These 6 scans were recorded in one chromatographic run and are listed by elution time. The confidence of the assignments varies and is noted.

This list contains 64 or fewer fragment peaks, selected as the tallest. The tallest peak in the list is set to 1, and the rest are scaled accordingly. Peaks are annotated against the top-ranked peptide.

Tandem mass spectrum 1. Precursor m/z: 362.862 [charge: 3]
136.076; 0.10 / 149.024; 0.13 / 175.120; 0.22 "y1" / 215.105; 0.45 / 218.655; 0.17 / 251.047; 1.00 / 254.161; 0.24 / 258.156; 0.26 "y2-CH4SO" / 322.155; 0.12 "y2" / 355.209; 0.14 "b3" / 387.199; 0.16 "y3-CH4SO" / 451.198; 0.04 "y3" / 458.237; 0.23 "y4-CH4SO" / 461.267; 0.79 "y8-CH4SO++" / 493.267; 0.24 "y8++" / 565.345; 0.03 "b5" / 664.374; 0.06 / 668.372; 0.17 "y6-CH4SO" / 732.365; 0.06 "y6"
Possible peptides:
#1 TPRPLAEM(ox)R - 0.95

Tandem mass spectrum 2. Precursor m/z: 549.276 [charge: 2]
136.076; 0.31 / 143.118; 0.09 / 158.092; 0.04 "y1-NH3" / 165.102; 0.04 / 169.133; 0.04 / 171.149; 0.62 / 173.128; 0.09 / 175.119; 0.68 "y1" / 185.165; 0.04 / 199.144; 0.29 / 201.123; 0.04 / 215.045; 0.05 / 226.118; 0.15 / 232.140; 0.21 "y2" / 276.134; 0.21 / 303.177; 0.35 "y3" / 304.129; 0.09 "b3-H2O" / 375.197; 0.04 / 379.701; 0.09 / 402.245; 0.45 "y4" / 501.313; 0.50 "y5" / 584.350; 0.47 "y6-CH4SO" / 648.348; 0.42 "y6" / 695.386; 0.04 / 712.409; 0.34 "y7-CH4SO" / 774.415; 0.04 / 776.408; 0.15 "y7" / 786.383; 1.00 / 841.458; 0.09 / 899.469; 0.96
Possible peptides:
#1 SSFQM(ox)VVAGR - 0.99

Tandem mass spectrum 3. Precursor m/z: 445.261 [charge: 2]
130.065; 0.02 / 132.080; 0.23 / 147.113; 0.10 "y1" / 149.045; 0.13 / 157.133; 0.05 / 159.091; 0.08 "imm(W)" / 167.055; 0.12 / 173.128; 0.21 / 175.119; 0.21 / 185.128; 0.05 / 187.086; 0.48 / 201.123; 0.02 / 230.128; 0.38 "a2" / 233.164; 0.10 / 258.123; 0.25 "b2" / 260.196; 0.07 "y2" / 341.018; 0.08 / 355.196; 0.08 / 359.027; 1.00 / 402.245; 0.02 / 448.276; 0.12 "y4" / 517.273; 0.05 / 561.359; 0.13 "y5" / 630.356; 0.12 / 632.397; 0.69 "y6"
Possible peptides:
#1 AWALSTLK - 0.90

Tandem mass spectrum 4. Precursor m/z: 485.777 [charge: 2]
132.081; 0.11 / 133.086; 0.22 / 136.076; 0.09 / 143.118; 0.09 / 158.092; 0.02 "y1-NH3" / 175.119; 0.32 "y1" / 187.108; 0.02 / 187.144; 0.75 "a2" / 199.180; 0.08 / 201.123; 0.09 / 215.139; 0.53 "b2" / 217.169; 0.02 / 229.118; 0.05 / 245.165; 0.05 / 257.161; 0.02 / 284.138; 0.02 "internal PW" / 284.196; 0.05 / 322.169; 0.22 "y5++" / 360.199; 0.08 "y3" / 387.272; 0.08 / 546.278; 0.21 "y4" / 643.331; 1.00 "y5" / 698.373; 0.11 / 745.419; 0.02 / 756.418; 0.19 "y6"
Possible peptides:
#1 TLLPWANR - 0.90

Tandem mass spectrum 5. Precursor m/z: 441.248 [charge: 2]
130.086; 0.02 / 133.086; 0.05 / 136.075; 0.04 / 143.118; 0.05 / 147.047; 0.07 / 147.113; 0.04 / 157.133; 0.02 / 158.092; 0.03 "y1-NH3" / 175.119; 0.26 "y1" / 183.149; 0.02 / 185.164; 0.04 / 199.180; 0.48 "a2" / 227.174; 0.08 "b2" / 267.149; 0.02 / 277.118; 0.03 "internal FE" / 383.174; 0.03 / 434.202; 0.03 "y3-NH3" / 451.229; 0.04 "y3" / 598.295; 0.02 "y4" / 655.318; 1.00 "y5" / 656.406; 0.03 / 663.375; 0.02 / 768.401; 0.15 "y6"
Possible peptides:
#1 LIGFFER - 0.90

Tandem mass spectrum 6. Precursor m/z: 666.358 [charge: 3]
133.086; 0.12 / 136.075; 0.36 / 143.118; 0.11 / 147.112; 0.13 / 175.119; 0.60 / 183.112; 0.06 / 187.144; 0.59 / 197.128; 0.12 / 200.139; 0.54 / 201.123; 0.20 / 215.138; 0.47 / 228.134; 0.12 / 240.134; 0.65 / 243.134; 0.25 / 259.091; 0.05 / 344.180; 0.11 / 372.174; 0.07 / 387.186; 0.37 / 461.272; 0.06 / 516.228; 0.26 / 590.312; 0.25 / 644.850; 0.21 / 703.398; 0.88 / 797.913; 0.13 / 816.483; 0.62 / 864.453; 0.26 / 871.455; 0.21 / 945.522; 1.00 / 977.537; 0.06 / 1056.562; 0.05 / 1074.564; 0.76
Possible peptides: unknown

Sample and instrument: Recorded for this sample: organism: Homo sapiens (ancient); material: dental calculus; extract: demineralized, SP3 protein extraction. Digest: trypsin. Analysis was carried out on Q Exactive.